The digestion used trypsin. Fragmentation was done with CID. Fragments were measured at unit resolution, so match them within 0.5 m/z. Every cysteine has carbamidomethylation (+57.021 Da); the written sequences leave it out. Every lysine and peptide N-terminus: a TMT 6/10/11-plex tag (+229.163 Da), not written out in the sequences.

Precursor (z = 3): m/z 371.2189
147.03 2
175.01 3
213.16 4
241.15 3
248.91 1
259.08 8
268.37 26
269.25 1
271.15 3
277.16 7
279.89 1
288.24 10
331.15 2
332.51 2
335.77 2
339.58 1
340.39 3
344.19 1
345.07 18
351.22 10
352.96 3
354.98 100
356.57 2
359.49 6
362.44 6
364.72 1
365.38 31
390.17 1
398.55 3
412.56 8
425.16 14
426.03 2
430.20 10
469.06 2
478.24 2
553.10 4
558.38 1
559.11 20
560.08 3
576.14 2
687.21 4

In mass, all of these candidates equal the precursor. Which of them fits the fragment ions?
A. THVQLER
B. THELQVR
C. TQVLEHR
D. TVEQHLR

D, namely TVEQHLR. Matched ions (b and y): 3 for A, 3 for B, 5 for C and 12 for D.

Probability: 0.99
Marked peaks:
y1 175.01
y3++ 213.16
y2-NH3 271.15
y4++ 277.16
y2 288.24
b1 331.15
precursor-H2O+++ 365.38
b5++ 412.56
y3 425.16
y3 isotope 426.03
b2 430.20
y4 553.10
b3 559.11
b3 isotope 560.08
b4 687.21